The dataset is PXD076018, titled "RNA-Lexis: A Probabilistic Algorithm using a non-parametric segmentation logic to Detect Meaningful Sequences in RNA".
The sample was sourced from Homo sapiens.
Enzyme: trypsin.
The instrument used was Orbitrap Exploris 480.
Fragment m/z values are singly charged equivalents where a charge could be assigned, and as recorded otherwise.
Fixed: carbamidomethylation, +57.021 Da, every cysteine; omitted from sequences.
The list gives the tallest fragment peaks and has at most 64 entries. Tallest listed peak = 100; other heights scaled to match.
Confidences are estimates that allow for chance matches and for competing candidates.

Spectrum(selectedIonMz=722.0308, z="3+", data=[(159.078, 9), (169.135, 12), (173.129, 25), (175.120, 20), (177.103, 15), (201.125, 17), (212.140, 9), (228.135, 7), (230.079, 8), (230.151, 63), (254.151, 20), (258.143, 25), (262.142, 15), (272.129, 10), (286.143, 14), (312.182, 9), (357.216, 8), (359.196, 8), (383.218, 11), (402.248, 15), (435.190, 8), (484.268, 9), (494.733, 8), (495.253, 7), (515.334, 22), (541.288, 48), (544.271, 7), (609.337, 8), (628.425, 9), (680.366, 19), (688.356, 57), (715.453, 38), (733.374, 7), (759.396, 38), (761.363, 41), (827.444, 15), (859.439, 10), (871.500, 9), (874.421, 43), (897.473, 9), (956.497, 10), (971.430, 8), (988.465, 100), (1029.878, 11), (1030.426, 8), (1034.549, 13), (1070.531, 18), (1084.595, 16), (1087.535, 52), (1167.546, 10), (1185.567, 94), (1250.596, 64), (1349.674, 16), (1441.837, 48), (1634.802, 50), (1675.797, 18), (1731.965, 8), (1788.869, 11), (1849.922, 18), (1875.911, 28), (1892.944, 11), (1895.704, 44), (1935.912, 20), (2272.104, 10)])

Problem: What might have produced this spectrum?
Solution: ASLSK(+43.01)LGDVYVNDAFGTAHR (0.90)

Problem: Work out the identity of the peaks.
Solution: 175.120 = y1+ | 312.182 = y2+ | 383.218 = y3+ | 484.268 = y4+ | 541.288 = y5+ | 688.356 = y6+ | 759.396 = y7+ | 874.421 = y8+ | 988.465 = y9+ | 494.733 = y9++ | 1087.535 = y10+ | 544.271 = y10++ | 1250.596 = y11+ | 1349.674 = y12+ | 761.363 = y14++ | 1634.802 = y15+ | 1892.944 = y17+ | 159.078 = b2+ | 359.196 = b4+ | 262.142 = y5-H2O++ | 971.430 = y9-NH3+ | 1788.869 = y16-NH3+ | 1875.911 = y17-NH3+ | 254.151 = b3-H2O+ | 897.473 = b9-NH3+ | 173.129 = int. SL-CO | 201.125 = int. SL | 230.079 = int. ND | 272.129 = int. GDV | 286.143 = int. LGD | 435.190 = int. GDVY

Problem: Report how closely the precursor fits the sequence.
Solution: The calculated m/z comes out at 722.0309, for an error of -0.1 ppm.

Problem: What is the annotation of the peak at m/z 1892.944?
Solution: Peak at m/z 1892.944, assigned y17+: the last 17 residues (SKLGDVYVNDAFGTAHR), charge 1+.